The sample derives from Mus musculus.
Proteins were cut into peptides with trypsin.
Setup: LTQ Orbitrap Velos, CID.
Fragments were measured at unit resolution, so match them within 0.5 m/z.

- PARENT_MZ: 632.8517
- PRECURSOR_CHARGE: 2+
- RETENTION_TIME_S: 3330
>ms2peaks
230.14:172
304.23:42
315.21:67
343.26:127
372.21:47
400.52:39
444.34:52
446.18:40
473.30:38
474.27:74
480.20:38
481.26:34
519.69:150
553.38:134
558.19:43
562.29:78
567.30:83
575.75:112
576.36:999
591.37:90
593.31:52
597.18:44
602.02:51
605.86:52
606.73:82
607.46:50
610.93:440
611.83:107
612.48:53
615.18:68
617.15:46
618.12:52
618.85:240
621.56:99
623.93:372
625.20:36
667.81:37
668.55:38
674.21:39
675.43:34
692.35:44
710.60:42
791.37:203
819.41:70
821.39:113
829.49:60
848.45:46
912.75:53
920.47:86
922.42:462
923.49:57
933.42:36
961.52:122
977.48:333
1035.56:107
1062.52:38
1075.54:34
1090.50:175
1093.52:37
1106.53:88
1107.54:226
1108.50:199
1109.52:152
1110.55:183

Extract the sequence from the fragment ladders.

Precursor record: m/z 632.8517 | charge 2+ | neutral mass 1263.689 Da.

y series, reading in from the C-terminus, initial value water plus a proton (19.018):
y 446.18: +427.16 = an open gap
y 821.39: +375.21 = a gap (could be C(+125.05) + F, or C(+125.05) + M(+15.99), in either order)
y 922.42: +101.03 = T
Taking the last y ion from MH+ leaves 342.28 = L/I with the terminal +229.16

b series (read from the N-terminus; start 1.007, a proton):
b1 343.26: +342.25 = L/I with the terminal +229.16
b2 444.34: +101.08 = T
b3 591.37: +147.03 = F
b4 819.41: +228.04 = C(+125.05)
b5 920.47: +101.06 = T
b6 977.48: +57.01 = G
b7 1090.50: +113.02 = L/I
Gap between the last b ion and the whole peptide (MH+, less water): 156.19 = R

The matched peptide reads (tmt)-ITFC(nem)TGIR and has a calculated mass of 1263.685 Da. Note that the steps do not separate L from I.

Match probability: 99%
Matched peaks: 446.18 is y4, 821.39 is y6, 922.42 is y7, 343.26 is b1, 444.34 is b2, 591.37 is b3, 819.41 is b4, 920.47 is b5, 977.48 is b6, 1090.50 is b7, 315.21 is a1, 623.93 is p-H2O++, 923.49 is y7 isotope